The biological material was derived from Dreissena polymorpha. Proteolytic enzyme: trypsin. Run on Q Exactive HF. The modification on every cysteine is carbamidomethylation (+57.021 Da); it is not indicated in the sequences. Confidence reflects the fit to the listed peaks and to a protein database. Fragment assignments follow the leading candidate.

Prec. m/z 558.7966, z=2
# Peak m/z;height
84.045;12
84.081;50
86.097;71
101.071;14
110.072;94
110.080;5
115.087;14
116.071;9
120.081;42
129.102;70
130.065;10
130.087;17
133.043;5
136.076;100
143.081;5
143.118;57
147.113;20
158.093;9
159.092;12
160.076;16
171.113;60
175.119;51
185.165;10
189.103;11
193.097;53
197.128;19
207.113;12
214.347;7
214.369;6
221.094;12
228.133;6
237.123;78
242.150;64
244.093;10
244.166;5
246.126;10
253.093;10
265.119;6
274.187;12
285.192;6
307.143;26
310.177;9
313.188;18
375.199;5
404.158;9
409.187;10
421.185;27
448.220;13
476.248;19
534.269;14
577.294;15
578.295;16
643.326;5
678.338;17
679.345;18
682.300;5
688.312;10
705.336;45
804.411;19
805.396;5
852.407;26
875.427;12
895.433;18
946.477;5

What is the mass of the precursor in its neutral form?
M = (m/z − 1.00728) × 2 = 1115.579 Da.

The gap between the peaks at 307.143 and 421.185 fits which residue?
Gap of 114.042 observed, consistent with residue mass 114.043 for asparagine (N).

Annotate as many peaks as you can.
| m/z | ion |
|---|---|
| 84.081 | Imm-K-NH3 |
| 86.097 | Imm-L/I |
| 129.102 | y1-H2O+ |
| 130.087 | y1-NH3+ |
| 133.043 | Imm-C(cam) |
| 143.118 | a2+ |
| 147.113 | y1+ |
| 171.113 | b2+ |
| 228.133 | int AVG |
| 242.150 | b3+ |
| 285.192 | a4+ |
| 307.143 | y2+ |
| 313.188 | b4+ |
| 404.158 | y3-NH3+ |
| 421.185 | y3+ |
| 534.269 | y4+ |
| 688.312 | y6-NH3+ |
| 705.336 | y6+ |
| 804.411 | y7+ |
| 946.477 | y9+ |

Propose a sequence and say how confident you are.
GLAAVGNINCK
Match probability: 99%

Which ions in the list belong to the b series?
b2, b3 and b4.

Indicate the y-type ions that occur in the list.
y1, y2, y3, y4, y6, y7 and y9.

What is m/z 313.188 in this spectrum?
The annotation at m/z 313.188 is b4+, which stands for the first 4 residues (GLAA), charge 1+.